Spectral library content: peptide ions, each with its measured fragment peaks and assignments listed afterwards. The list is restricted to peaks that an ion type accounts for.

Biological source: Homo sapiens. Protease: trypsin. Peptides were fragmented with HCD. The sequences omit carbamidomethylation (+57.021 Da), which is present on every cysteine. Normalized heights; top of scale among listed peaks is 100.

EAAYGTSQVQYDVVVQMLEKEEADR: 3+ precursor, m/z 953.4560
101.071 11 Q immonium
136.076 100 Y immonium
159.076 6 internal GT
173.093 20 a(2)
175.119 22 y(1)
183.077 12 b(2)-H2O
201.087 44 b(2)
207.113 17 internal AY-CO
216.098 21 internal SQ
221.093 6 internal YG
228.135 19 internal QV
235.108 7 internal AY
254.114 16 b(3)-H2O
272.124 32 b(3)
292.129 7 internal QY
314.171 7 internal DVV
315.166 9 internal SQV
322.140 6 internal YGT
361.183 10 y(3)
378.165 7 internal YDV
417.177 7 b(4)-H2O
490.225 12 y(4)
506.225 12 internal VQYD
575.247 6 b(6)-H2O
616.284 7 y(10)-NH3++
619.270 13 y(5)
674.331 6 y(11)++
747.360 21 y(6)
773.398 6 y(13)++
830.918 7 y(14)++
876.409 17 y(7)
912.443 7 y(15)++
967.968 6 y(16)-NH3++
968.464 9 y(16)-NH3++ iso1
976.472 7 y(16)++
989.487 20 y(8)
1026.005 7 y(17)++
1120.536 22 y(9)
1231.560 8 y(10)-NH3
1248.592 33 y(10)
1347.660 35 y(11)
1446.732 20 y(12)
1545.780 7 y(13)
1660.822 12 y(14)
1823.855 7 y(15)
Probability correct: 0.99

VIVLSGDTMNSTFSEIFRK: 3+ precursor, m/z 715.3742
120.082 2 F immonium
129.102 2 y(1)-H2O
185.165 100 a(2)
201.124 2 internal LS
202.083 1 internal NS
213.160 95 b(2)
274.104 2 internal GDT
282.179 2 internal VLS-H2O
300.192 2 internal VLS
303.214 5 y(2)
312.229 28 b(3)
326.243 3 internal IVL
361.136 3 internal SGDT
373.170 2 internal LSGD
425.311 2 b(4)
450.281 10 y(3)
563.369 6 y(4)
614.827 2 y(10)++
680.335 5 y(11)++
692.409 6 y(5)
730.863 18 y(12)++
779.437 14 y(6)
788.368 7 y(13)++
808.380 2 y(14)-NH3++
816.889 25 y(14)++
851.401 5 y(15)-H2O++
851.901 7 y(15)-NH3++
860.405 71 y(15)++
907.942 5 y(16)-H2O++
908.444 9 y(16)-NH3++
916.948 47 y(16)++
926.514 14 y(7)
957.475 7 y(17)-H2O++
966.482 58 y(17)++
1027.555 8 y(8)
1100.543 6 b(11)-NH3
1114.589 14 y(9)
1228.629 18 y(10)
1359.687 8 y(11)
1460.716 4 y(12)
Probability correct: 0.99